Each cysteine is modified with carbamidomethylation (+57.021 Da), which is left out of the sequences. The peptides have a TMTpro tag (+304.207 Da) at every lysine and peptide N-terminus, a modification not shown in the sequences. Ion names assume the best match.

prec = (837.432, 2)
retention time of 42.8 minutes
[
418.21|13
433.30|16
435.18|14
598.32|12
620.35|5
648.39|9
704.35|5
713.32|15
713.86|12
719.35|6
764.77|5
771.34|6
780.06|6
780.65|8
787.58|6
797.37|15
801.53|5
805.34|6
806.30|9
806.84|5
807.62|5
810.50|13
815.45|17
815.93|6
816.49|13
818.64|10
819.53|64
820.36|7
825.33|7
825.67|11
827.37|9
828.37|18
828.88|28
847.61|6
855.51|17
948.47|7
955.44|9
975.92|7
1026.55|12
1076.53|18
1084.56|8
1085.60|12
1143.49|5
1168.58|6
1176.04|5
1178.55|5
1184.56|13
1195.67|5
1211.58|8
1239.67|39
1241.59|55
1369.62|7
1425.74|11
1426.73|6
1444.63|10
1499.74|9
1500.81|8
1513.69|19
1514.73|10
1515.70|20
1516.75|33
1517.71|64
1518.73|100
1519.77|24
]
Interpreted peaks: y_3 +PYR (435.18), y_4 +Y (598.32), y_6 +TQ (827.37), y_7 +Q (955.44), y_8 +A (1026.55), y_10 +GT (1184.56), y_11 +G (1241.59), b_1 +Q (433.30), b_4 +GGT (648.39), b_5 +A (719.35), b_6 +Q (847.61), b_7 +T (948.47), b_8 +Q (1076.53), b_9 +Y (1239.67), b_11 +PY (1499.74), y_3-NH3 (418.21), a_4 (620.35), precursor-H2O++ (828.37), b_11 isotope (1500.81)
Rank 1: QGGTAQTQYPYR (0.99)
Matched intensity: 29%
Bond coverage: 9 of 11
Protein match: Secreted protein (KY5_7760c, A0A291QMJ3)
Residues: 47-58
Measured neutral mass: 1672.849 Da

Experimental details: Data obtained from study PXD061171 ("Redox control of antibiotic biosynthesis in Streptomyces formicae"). This one is from Streptomyces formicae. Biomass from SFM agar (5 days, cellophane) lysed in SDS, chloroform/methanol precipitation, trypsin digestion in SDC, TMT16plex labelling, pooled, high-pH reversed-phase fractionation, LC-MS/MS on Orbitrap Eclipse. The sample: material: whole-cell biomass; medium: SFM agar; time: 5 days growth. Cleavage enzyme: trypsin. Instrument and fragmentation method: Orbitrap Eclipse, CID. Fragment masses are of low resolution, good to about 0.5 m/z.